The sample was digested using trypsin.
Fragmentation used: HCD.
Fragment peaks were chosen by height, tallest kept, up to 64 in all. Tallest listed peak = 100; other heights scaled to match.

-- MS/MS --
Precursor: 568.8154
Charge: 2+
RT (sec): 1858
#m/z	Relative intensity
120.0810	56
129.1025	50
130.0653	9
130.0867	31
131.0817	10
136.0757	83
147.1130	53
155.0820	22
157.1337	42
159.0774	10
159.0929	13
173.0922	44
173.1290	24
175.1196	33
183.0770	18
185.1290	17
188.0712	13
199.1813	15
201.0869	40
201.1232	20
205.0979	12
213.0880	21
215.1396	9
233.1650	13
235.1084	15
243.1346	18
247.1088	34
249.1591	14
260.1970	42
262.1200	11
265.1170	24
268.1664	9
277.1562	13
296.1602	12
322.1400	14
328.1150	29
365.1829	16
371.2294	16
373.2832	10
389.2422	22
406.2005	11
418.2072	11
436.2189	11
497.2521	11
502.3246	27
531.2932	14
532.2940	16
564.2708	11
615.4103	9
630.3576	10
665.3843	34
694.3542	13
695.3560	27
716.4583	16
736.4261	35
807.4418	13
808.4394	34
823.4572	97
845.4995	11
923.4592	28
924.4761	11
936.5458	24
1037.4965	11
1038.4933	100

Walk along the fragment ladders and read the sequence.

With a charge of 2+, the precursor at m/z 568.8154 amounts to 1135.616 Da as a neutral molecule.

y series, C-terminal end first, starting from the mass of water plus a proton (19.018):
y1 147.1130: +128.0952 = K
y2 260.1970: +113.0840 = L/I
y3 389.2422: +129.0452 = E
y4 502.3246: +113.0824 = L/I
y5 665.3843: +163.0597 = Y
y6 736.4261: +71.0418 = A
y7 823.4572: +87.0311 = S
y8 936.5458: +113.0886 = L/I
What is left from the last y ion to MH+: 200.08 = a gap that fits A + E (order open)

So far the sequence reads [200.08]LSAYLELK, with masses in place of the unread parts. L is written for L/I.

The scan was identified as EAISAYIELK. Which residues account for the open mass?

Gap 200.08 -> EA (200.080)
Calculated mass 1135.612 Da; observed 1135.616 Da.

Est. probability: 99%
Ion assignments: 147.1130 (y1) | 260.1970 (y2) | 389.2422 (y3) | 502.3246 (y4) | 665.3843 (y5) | 736.4261 (y6) | 823.4572 (y7) | 936.5458 (y8) | 201.0869 (b2) | 129.1025 (y1-18) | 130.0867 (y1-17) | 371.2294 (y3-18) | 183.0770 (b2-18) | 296.1602 (b3-18) | 173.0922 (a2) | 322.1400 (internal SAY) | 406.2005 (internal YIE) | 136.0757 (Y immonium)